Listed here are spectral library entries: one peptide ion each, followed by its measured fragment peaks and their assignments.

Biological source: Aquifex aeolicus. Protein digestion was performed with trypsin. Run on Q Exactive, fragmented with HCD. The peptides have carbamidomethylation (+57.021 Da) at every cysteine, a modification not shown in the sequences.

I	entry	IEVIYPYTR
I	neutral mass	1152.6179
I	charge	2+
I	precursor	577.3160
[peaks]
167.055[2.06]
169.134[5.69]
171.112[3.46]
173.129[6.37]
175.119[9.91] [y1]
183.113[1.79]
185.129[1.97]
185.165[13.72] [int VI-CO]
193.097[5.19]
197.128[2.75]
199.180[2.37]
201.124[6.17] [int EV-CO]
213.159[7.37] [int VI]
215.139[44.38] [a2]
221.087[3.05]
229.118[4.64] [int EV]
233.129[2.50] [int YP-CO]
239.095[8.96]
243.134[100.00] [b2]
246.156[6.07]
249.159[3.47] [int IY-CO]
259.140[1.74] [y2-NH3]
261.124[2.77] [int YP]
268.645[3.90] [y4²⁺]
277.155[4.02] [int IY]
284.197[3.39]
285.009[6.51]
299.061[7.71]
324.191[1.94] [b3-H2O]
342.202[36.77] [b3]
350.176[6.47] [y5²⁺]
355.069[29.03]
374.175[2.30]
376.224[1.68] [int VIY]
415.038[2.85]
418.995[3.63]
427.291[2.69] [a4]
439.230[2.34] [y3]
455.290[1.70] [b4]
488.282[2.18]
519.255[10.11] [y4-NH3]
536.282[61.77] [y4]
601.368[1.92]
636.307[1.70]
637.291[2.10]
664.302[6.29]
681.336[2.52] [y5-H2O]
682.326[5.39]
699.345[79.05] [y5]
715.411[3.08]
724.325[10.05]
747.342[1.79]
772.393[1.68]
782.388[1.68]
786.444[4.98]
811.341[2.87]
812.430[69.43] [y6]
869.484[2.20]
911.497[83.98] [y7]
920.445[11.05]
954.466[4.34]
955.508[3.14]
1022.533[3.70] [y8-H2O]
1040.539[23.08] [y8]
END
Conf.: very strong, 99%

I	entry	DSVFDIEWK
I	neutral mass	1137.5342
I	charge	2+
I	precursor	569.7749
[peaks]
156.077[5.12]
157.061[4.08]
158.092[2.22]
159.078[2.37]
159.092[14.67] [imm. W]
159.113[7.65] [int SV-CO]
171.149[2.87]
175.071[27.69] [a2]
175.119[4.75]
181.097[2.51]
183.149[3.09]
184.072[2.44]
185.056[9.59] [b2-H2O]
185.165[3.31]
187.108[4.26] [int SV]
199.107[2.34]
199.181[2.15]
201.087[2.08]
201.124[6.33] [int DI-CO]
203.066[26.64] [b2]
215.140[2.22] [int IE-CO]
219.149[10.39] [int VF-CO]
227.102[3.57]
229.118[5.10] [int DI]
235.107[3.38] [int FD-CO]
243.133[9.11] [int IE]
247.144[3.08] [int VF]
256.128[9.17]
263.103[6.36] [int FD]
284.124[33.62] [b3-H2O]
288.135[2.32] [int EW-CO]
288.169[3.36]
298.155[2.13]
302.134[6.40] [b3]
315.180[4.25] [y2-H2O]
316.130[2.32] [int EW]
316.165[4.26] [y2-NH3]
317.127[2.06]
328.152[4.44]
333.192[47.90] [y2]
358.161[7.82] [int DIE]
362.170[5.07] [int VFD]
376.187[6.27] [int FDI]
404.228[2.91]
413.178[2.69]
444.223[15.06] [y3-H2O]
462.234[11.35] [y3]
463.245[2.88]
504.288[2.51]
505.228[12.07] [int FDIE]
544.239[2.58] [int DIEW]
575.318[23.68] [y4]
600.383[2.13]
630.325[12.48]
663.312[4.31]
672.339[2.20] [y5-H2O]
674.402[2.52]
690.344[36.47] [y5]
714.422[2.93]
810.517[4.63]
832.385[4.98]
837.413[100.00] [y6]
931.456[3.94]
936.482[18.91] [y7]
END
Conf.: very strong, 99%

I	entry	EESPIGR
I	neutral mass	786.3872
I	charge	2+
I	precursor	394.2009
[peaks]
157.097[14.45] [int SP-CO]
158.092[7.47] [y1-NH3]
166.061[9.36]
167.081[7.47] [int SP-H2O]
169.097[6.14]
171.076[7.89]
175.119[31.40] [y1]
183.113[13.64]
183.149[32.74] [int PI-CO]
185.092[7.10] [int SP]
185.165[13.60]
195.077[18.51]
197.129[43.07]
199.072[8.41]
204.134[21.84]
211.143[7.02] [int PI]
213.087[17.59]
215.139[15.83]
218.150[10.50]
221.622[8.29]
221.642[90.62] [y4²⁺]
225.123[9.05]
226.119[21.28]
228.114[10.50]
231.098[32.98] [a2]
232.140[85.45] [y2]
239.114[8.70]
241.082[33.81] [b2-H2O]
246.181[6.38]
259.091[11.58] [b2]
260.198[7.16]
265.158[14.64] [y5²⁺]
273.133[36.30]
284.103[14.67]
301.129[43.09]
303.203[8.86]
307.679[11.39]
319.163[21.90]
325.189[10.25]
328.114[9.74] [b3-H2O]
331.199[7.61]
341.194[17.87]
345.223[50.68] [y3]
373.210[18.81]
407.159[7.76]
416.252[6.28]
422.740[6.56]
440.255[6.09]
442.281[100.00] [y4]
448.208[7.54]
499.295[6.16]
526.248[12.90]
527.294[19.59]
529.314[86.62] [y5]
545.253[40.26]
547.271[18.35]
575.301[8.37]
623.309[6.63]
625.317[6.60]
649.371[7.17]
654.395[11.22]
658.353[10.08] [y6]
675.347[7.07]
765.429[8.86]
END
Conf.: very strong, 99%

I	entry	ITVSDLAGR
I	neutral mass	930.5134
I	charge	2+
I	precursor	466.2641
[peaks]
152.107[3.20]
158.093[2.26] [y1-NH3]
159.113[1.96] [int VS-CO]
169.134[3.44]
173.129[13.99] [int TV-CO]
175.119[5.83] [y1]
183.114[1.88] [int TV-H2O]
185.166[1.24]
187.109[2.74] [int VS]
187.144[37.96] [a2]
197.129[23.55] [b2-H2O]
199.181[1.64]
201.124[6.44] [int TV]
214.119[1.10]
215.139[24.55] [b2]
232.141[3.24] [y2]
233.133[2.08]
251.175[1.07]
284.125[1.00] [int VSD-H2O]
286.149[2.70] [y3-NH3]
296.197[7.09] [b3-H2O]
302.135[2.13] [int VSD]
303.177[7.43] [y3]
316.150[2.21] [int SDL]
387.188[2.08] [int SDLA]
400.715[1.37] [y8-H2O²⁺]
404.226[1.06]
416.261[26.66] [y4]
478.271[1.14]
514.256[1.11] [y5-NH3]
517.311[1.67]
531.288[16.65] [y5]
541.334[1.65]
559.310[1.29]
569.290[1.11]
600.306[1.33] [y6-H2O]
605.334[1.85]
618.321[79.39] [y6]
672.392[1.97]
699.377[2.52] [y7-H2O]
703.374[2.14]
717.388[100.00] [y7]
730.402[1.59]
774.408[1.69]
799.411[1.35]
800.424[5.34] [y8-H2O]
816.457[1.56]
818.436[57.71] [y8]
828.423[6.32]
END
Conf.: very strong, 99%

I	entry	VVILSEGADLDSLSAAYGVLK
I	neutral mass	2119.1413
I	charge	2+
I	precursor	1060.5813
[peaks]
171.149[25.59] [a2]
183.112[5.91] [int LS-H2O]
197.128[5.56]
199.144[92.33] [b2]
199.180[12.61] [int IL-CO]
201.122[10.47] [int LS]
213.159[8.67] [int VI]
227.174[9.97] [int IL]
228.134[6.28]
244.165[11.99]
260.197[17.74] [y2]
267.206[13.89]
298.139[6.89]
312.155[11.27]
312.227[100.00] [b3]
314.207[8.91] [int ILS]
326.243[13.93] [int VIL]
345.141[5.15] [int SEGA]
359.265[5.13] [y3]
381.251[7.80]
395.266[5.81]
397.209[10.14]
397.318[10.57] [a4]
399.261[9.12] [y4-NH3]
416.286[26.98] [y4]
425.239[7.71]
425.313[18.36] [b4]
494.334[7.72] [b5-H2O]
510.294[13.46]
512.347[5.91] [b5]
539.284[7.87]
573.252[7.53]
579.350[30.57] [y5]
613.332[10.57]
650.391[18.04] [y6]
651.384[8.00]
686.338[5.29]
688.278[5.55]
698.414[6.04] [b7]
721.427[17.83] [y7]
736.369[6.23]
762.401[6.09]
808.456[38.28] [y8]
884.469[7.55] [b9]
921.546[12.07] [y9]
958.488[5.84]
1008.571[35.89] [y10]
1099.509[5.69]
1123.595[43.90] [y11]
1153.564[5.54]
1195.640[5.91]
1225.647[39.26]
1236.687[29.76] [y12]
1351.708[39.36] [y13]
1380.699[8.75]
1422.737[24.10] [y14]
1424.729[5.90]
1479.764[70.85] [y15]
1590.789[6.34] [y16-H2O]
1591.797[8.12] [y16-NH3]
1608.820[22.80] [y16]
1695.841[65.38] [y17]
1808.915[19.07] [y18]
1922.986[5.25]
END
Conf.: very strong, 99%

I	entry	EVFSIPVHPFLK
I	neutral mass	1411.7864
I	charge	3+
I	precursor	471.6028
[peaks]
155.118[6.85]
156.101[6.82]
157.133[3.61]
169.134[24.19] [int PV-CO]
173.128[56.74]
175.119[12.92]
183.113[76.71]
183.149[10.65] [int IP-CO]
185.165[8.48]
187.108[7.40]
189.087[4.70]
197.128[17.55] [int PV]
199.180[4.20]
201.123[89.21] [a2]
207.112[19.07] [int FS-CO]
211.108[7.84] [b2-H2O]
211.144[9.94] [int IP]
213.086[3.83]
213.160[4.62]
215.102[4.66]
217.097[14.43] [int FS-H2O]
226.119[3.66]
227.175[5.41]
229.118[19.89] [b2]
235.105[21.73] [int FS]
237.135[5.79] [int VH]
243.134[5.49]
245.129[7.00] [int PF]
260.197[14.06] [y2]
265.125[5.91]
301.119[3.70]
301.161[3.87]
321.191[19.21] [y5²⁺]
330.179[4.65]
334.188[16.41] [int PVH]
342.643[4.01]
358.214[7.75] [int PFL]
374.748[8.29]
375.246[10.30]
389.239[4.14]
419.252[95.26] [y7²⁺]
427.198[6.49]
445.207[5.19] [b4-H2O]
475.796[12.48] [y8²⁺]
488.296[4.63]
497.409[3.77]
498.232[5.94]
504.318[63.62] [y4]
540.266[7.18]
577.339[6.99]
578.312[5.96] [int PVHPF]
623.368[13.82]
624.362[4.81]
641.378[31.08] [y5]
655.229[3.94]
663.405[4.26]
687.333[9.03]
691.395[12.44] [int PVHPFL]
740.449[14.78] [y6]
748.483[14.20]
749.487[14.26]
819.479[5.13]
837.498[100.00] [y7]
950.580[5.63] [y8]
END
Conf.: very strong, 99%